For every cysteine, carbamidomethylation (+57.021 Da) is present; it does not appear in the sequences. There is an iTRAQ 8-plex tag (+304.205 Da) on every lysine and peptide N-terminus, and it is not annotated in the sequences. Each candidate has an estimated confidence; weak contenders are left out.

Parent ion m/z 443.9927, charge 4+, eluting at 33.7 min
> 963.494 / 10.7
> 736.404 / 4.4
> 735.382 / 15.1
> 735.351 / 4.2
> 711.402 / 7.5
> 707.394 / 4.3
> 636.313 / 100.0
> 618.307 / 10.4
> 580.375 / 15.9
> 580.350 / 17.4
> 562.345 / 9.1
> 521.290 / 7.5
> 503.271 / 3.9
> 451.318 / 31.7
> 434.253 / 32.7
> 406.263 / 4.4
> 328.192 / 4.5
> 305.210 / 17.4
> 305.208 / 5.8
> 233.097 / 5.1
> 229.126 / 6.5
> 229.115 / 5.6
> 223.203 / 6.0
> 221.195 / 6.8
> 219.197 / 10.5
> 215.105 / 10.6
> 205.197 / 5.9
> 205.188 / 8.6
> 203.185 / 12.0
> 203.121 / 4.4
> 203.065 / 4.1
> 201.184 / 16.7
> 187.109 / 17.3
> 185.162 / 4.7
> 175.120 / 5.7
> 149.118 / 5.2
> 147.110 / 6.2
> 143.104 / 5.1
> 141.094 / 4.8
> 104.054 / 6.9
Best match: ESDVIDVMEK
Estimated confidence: secure, 99%
Elemental formula: C62[13C]14H129N17[15N]2O26S
Precursor error: -4.0 ppm
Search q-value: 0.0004
Protein: Sorbin and SH3 domain containing 2 (SORBS2, A0ABI7X4B2)
Species: Felis catus
Precursor neutral mass: 1771.942 Da
Order not fixed by the main ion series: I5-D6, M8-E9
Assignments:
  636.313 b3
  434.253 b1
  451.318 y1
  305.210 whole tag
  735.382 b4
  963.494 b6
  618.307 b3-18
  562.345 y2-18
  711.402 y3
  521.290 b2
  104.054 imm M
  406.263 a1
  203.065 int. SD
  503.271 b2-18

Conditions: The sample under study is from Felis catus. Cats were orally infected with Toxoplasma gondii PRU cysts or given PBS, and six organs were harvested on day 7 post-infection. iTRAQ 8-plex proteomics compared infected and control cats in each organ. Digest: trypsin. Spectra were acquired on TripleTOF 5600.